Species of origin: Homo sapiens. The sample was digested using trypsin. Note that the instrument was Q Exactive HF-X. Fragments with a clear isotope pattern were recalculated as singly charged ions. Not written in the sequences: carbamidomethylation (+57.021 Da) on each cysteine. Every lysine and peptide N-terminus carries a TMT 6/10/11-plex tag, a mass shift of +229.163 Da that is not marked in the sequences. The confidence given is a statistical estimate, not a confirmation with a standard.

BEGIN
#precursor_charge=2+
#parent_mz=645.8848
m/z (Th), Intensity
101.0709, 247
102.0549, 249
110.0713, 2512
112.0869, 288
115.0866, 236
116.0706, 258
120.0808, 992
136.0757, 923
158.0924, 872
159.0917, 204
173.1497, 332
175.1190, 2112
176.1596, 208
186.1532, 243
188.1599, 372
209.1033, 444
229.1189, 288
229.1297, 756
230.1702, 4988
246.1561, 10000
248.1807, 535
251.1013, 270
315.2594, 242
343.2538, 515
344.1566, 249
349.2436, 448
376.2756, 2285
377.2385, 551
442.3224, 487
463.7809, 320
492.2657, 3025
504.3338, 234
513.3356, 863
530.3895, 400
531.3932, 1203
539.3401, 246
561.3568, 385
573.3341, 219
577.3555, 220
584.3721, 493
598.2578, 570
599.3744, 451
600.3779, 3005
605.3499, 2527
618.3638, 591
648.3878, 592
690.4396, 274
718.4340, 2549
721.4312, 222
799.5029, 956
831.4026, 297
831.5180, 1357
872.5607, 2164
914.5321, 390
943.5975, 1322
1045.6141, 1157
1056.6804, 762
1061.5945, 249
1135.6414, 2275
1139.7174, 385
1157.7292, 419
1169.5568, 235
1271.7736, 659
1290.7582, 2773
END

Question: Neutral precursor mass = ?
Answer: Subtract 1.00728 from the m/z and multiply the result by 2: 1289.755 Da.

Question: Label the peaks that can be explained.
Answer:
mz,ion
112.09,imm(R-NH3)
120.08,imm(F)
158.09,y1-NH3
175.12,y1
229.12,internal DL
229.13,y2-NH3
230.17,whole tag
246.16,y2
344.16,y3-NH3
349.24,a1
377.24,b1
492.27,b2
573.33,y5
577.36,a3
605.35,b3
690.44,a4
718.43,b4
799.50,y7
831.52,b5
914.53,y8
1045.61,b7
1290.76,precursor

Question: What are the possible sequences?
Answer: {"FDLILVDAR": 0.99}

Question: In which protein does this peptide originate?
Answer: Cytosolic purine 5'-nucleotidase (NT5C2, P49902), residues 283 to 291.